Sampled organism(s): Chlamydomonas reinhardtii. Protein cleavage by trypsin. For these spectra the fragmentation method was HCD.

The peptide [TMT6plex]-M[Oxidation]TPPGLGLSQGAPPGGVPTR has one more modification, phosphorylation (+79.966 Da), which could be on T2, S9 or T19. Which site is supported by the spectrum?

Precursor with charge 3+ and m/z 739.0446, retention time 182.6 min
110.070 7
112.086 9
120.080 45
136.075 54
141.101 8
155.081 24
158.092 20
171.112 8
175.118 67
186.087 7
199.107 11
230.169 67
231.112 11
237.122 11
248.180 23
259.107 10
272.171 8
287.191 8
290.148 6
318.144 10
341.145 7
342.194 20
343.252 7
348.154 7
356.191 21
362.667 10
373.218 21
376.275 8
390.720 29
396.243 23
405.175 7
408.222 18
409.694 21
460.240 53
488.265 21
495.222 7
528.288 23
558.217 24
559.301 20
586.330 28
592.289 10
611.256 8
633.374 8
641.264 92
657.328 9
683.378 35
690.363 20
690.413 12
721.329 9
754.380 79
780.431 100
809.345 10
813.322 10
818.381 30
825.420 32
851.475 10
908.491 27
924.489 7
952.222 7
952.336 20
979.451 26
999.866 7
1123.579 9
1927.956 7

The site turns out to be T2: [TMT6plex]-M[Oxidation]T[Phospho]PPGLGLSQGAPPGGVPTR. Modification at T2 explains b(2) at 558.217, b(5) at 809.345 and b(7) at 979.451; modification at S9 does not. What is seen for y(8)++ at 390.720, y(7) at 683.378 and y(8) at 780.431 fits T2 and does not fit T19.

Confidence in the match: 99%
Fragment assignments: imm. R-NH3 = 112.086 | y(1)-NH3 = 158.092 | y(1) = 175.118 | intact tag = 230.169 | y(7)++ = 342.194 | y(3)-NH3 = 356.191 | y(3) = 373.218 | y(8)++ = 390.720 | internal PPGGV = 408.222 | b(2)-H3PO4 = 460.240 | b(2) = 558.217 | y(6) = 586.330 | y(7) = 683.378 | y(8) = 780.431 | b(5) = 809.345 | y(9) = 851.475 | y(10) = 908.491 | b(7) = 979.451 | y(12) = 1123.579